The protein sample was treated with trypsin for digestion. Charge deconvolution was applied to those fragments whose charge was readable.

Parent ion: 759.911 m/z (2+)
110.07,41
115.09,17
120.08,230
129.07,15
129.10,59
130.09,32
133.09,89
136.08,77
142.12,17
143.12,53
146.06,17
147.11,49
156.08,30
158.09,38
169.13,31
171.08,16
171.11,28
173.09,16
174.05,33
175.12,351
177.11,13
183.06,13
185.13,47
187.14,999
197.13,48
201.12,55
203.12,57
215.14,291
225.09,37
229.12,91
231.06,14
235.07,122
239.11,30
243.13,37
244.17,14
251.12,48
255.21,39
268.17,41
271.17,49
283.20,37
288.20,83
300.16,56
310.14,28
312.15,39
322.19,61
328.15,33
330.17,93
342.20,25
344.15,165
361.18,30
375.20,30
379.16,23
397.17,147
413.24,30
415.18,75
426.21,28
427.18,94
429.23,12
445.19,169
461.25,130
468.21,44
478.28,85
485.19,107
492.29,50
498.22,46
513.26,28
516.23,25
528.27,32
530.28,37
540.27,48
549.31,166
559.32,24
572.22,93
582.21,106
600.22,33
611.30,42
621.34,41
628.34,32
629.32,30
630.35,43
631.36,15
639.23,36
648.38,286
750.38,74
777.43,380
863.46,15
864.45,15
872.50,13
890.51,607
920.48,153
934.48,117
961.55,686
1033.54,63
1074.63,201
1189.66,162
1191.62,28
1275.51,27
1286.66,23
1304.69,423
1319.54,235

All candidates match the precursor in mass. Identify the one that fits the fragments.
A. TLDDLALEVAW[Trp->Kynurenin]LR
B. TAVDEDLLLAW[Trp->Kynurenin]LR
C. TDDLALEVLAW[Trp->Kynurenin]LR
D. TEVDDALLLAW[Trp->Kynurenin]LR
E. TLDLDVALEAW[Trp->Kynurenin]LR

Answer: A, TLDDLALEVAW[Trp->Kynurenin]LR. How many b and y ions does each candidate match? 15 for A, 6 for B, 9 for C, 8 for D and 9 for E.

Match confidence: 90%
Labelled peaks: 187.14: a2+, 961.55: y8+, 890.51: y7+, 1304.69: y11+, 777.43: y6+, 175.12: y1+, 215.14: b2+, 648.38: y5+, 1074.63: y9+, 445.19: b4+, 549.31: y4+, 344.15: LDD internal, 1189.66: y10+, 461.25: y3-NH3+, 427.18: b4-H2O+, 330.17: b3+, 229.12: LD internal, 478.28: y3+, 288.20: y2+, 415.18: DDLA internal, 300.16: DLA internal, 201.12: LD-CO internal, 143.12: VA-CO internal, 271.17: y2-NH3+, 540.27: b5-H2O+, 197.13: b2-H2O+, 185.13: LA internal, 611.30: b6-H2O+, 312.15: b3-H2O+, 158.09: y1-NH3+, 243.13: LE internal, 629.32: b6+, 361.18: VAW[Trp->Kynurenin] internal, 413.24: DLAL internal, 171.11: VA internal, 342.20: LEV internal, 1286.66: y11-H2O+, 631.36: y5-NH3+, 231.06: DD internal, 872.50: y7-H2O+